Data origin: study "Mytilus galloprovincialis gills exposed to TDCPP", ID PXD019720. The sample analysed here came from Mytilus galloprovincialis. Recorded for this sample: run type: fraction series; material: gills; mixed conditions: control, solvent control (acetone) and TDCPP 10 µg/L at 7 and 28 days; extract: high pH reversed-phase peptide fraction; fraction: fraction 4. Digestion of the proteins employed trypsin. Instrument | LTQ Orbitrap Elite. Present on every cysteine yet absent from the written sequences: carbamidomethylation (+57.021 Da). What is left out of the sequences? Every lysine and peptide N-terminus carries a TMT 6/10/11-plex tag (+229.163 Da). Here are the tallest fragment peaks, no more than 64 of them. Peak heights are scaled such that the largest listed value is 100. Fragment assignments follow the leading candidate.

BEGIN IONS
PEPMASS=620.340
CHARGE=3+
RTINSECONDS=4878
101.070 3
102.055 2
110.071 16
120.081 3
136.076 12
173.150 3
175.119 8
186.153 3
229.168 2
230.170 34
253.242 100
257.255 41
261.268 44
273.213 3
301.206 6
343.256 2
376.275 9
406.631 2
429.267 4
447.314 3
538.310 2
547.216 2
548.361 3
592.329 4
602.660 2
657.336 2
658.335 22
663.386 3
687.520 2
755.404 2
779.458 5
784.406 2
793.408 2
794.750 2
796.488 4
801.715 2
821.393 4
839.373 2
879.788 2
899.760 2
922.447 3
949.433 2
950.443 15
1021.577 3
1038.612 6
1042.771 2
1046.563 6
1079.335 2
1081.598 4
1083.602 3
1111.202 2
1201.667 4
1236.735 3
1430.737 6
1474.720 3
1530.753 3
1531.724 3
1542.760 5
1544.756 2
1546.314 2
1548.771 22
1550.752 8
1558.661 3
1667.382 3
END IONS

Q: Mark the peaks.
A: y1 +R at 175.12; y4 +TKY at 796.49; y6 +EI at 1038.61; y7 +Y at 1201.67; y9 +ND at 1430.74; b1 +A at 301.21; b2 +Q at 429.27; b4 +ND at 658.34; b5 +Y at 821.39; b6 +E at 950.44; y4-NH3 at 779.46; y6-NH3 at 1021.58; y7-H2O++ at 592.33; a1 at 273.21; a5 at 793.41; a6 at 922.45; immonium Q at 101.07; immonium E at 102.06; immonium Y at 136.08; tag ion at 230.17

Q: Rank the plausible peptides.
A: AQNDYEITKYR
ID confidence: 0.99